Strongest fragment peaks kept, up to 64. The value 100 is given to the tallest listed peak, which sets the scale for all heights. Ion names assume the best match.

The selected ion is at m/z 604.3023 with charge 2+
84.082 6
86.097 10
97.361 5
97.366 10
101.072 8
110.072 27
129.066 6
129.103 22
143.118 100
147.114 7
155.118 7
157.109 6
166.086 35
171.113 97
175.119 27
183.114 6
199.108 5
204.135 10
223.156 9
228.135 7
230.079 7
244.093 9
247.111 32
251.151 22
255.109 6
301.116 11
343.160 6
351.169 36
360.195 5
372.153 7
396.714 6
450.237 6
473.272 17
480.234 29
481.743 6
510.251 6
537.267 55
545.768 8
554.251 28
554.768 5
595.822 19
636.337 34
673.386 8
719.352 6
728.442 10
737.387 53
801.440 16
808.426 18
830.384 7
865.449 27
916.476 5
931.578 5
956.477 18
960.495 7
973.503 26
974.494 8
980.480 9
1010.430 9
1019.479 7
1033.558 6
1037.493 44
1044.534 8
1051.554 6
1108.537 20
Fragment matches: 84.08 [immonium K-17] | 101.07 [internal-AG-28] | 129.07 [internal-AG] | 129.10 [y(1)-18] | 143.12 [a(2)] | 147.11 [y(1)] | 171.11 [b(2)] | 204.14 [y(2)] | 228.14 [b(3)] | 230.08 [internal-GDG] | 244.09 [internal-AGD] | 247.11 [internal-VM[Oxidation]] | 301.12 [internal-AGDG] | 343.16 [b(4)] | 351.17 [y(3)] | 360.20 [y(7)-18^2+] | 450.24 [y(4)] | 473.27 [y(5)-64] | 481.74 [y(10)-18^2+] | 510.25 [y(11)-18^2+] | 537.27 [y(5)] | 545.77 [y(12)-18^2+] | 554.25 [b(7)-18] | 554.77 [y(12)^2+] | 636.34 [y(6)] | 673.39 [y(7)-64] | 737.39 [y(7)] | 808.43 [y(8)] | 865.45 [y(9)] | 916.48 [y(10)-64] | 980.48 [y(10)] | 1019.48 [y(11)-18] | 1037.49 [y(11)] | 1044.53 [y(12)-64] | 1108.54 [y(12)]
Rank 1: VAGDGATVSVM[Oxidation]GK
Confidence in the match: 0.99
Modifications: oxidation on M11
Chemical formula: C49H86N14O19S
Error: -1.2 ppm
Bonds covered: 12 of 12
Source protein: Polysaccharide export protein (Pden_1559, A1B2B5)
Protein positions: 179-191
Residues whose order the peaks leave open: none

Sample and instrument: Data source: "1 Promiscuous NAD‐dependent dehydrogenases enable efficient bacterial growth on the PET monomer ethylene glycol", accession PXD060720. The sample was prepared from Paracoccus denitrificans SD1. Experimental condition: material: cells. Proteins were cut into peptides with trypsin. The peptide ions were fragmented by HCD; the mass spectrometer was Orbitrap Exploris 480.